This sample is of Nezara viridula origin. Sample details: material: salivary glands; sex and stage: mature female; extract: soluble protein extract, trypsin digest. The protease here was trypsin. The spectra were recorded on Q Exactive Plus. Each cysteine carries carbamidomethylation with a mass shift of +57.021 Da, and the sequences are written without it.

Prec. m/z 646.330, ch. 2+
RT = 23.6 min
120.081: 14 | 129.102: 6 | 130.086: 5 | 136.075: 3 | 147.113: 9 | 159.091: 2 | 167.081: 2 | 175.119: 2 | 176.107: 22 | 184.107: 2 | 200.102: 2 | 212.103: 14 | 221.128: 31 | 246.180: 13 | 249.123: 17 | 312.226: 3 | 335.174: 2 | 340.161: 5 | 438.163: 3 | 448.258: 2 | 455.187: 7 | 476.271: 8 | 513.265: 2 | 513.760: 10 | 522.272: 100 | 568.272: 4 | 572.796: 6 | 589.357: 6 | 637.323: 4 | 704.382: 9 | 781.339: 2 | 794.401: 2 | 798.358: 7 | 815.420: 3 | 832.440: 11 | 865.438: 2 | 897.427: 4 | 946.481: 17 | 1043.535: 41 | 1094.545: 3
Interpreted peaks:
147.113 → y1
246.180 → y2
476.271 → y4
589.357 → y5
704.382 → y6
832.440 → y7
946.481 → y8
1043.535 → y9
522.272 → y9^2
572.796 → y10^2
249.123 → b2
129.102 → y1-H2O
130.086 → y1-NH3
815.420 → y7-NH3
513.265 → y9-H2O^2
513.760 → y9-NH3^2
221.128 → a2
637.323 → precursor-H2O^2
184.107 → int(PN-CO)
212.103 → int(PN)
340.161 → int(PNQ)
455.187 → int(PNQD)
568.272 → int(PNQDI)
120.081 → imm. F
Candidate: FTPNQDITEVK (very high)
Modifications: none; Chemical formula: C57H90N14O20; Calculated monoisotopic mass: 1290.6456 Da; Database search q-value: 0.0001; Protein: MD-2-related lipid-recognition domain-containing protein (NEZAVI_LOCUS4454, A0A9P0H4J3); Protein positions: 66-76; Protein's organism: Nezara viridula; Precursor neutral mass: 1290.645 Da; Order not shown by the fragments: T8-E9